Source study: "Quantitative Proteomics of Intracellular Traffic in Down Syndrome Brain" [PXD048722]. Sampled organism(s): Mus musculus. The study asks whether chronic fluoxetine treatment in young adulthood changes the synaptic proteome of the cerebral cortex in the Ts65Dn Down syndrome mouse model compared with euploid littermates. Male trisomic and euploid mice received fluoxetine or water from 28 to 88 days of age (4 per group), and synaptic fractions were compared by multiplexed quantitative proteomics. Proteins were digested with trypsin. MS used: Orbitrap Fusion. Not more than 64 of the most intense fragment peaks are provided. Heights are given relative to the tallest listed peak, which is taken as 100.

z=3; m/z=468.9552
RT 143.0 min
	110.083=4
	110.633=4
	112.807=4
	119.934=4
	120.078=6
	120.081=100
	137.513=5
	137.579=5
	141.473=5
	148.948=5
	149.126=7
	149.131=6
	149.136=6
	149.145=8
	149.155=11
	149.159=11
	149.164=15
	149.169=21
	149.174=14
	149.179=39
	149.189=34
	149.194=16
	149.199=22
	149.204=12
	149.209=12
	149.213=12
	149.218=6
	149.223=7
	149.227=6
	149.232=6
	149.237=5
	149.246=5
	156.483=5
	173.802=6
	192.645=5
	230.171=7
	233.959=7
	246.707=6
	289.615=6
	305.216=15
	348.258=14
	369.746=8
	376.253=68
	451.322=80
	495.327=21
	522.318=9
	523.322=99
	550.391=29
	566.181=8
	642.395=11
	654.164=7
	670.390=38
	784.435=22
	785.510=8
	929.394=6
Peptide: (tmtpro)-AFFNAVK(tmtpro) - near certain
PTMs: a TMTpro tag on the N-terminus and a TMTpro tag on K7
Bonds covered: 6 of 6
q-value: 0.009
Source protein: Calcium-dependent secretion activator 1 (Cadps, Q80TJ1)
Protein's organism: Mus musculus
Precursor neutral mass: 1403.844 Da
Annotation: 120.081 immonium F; 305.216 cleaved tag; 348.258 a(1); 376.253 b(1); 451.322 y(1); 495.327 a(2); 523.322 b(2); 550.391 y(2); 642.395 a(3); 670.390 b(3); 784.435 b(4)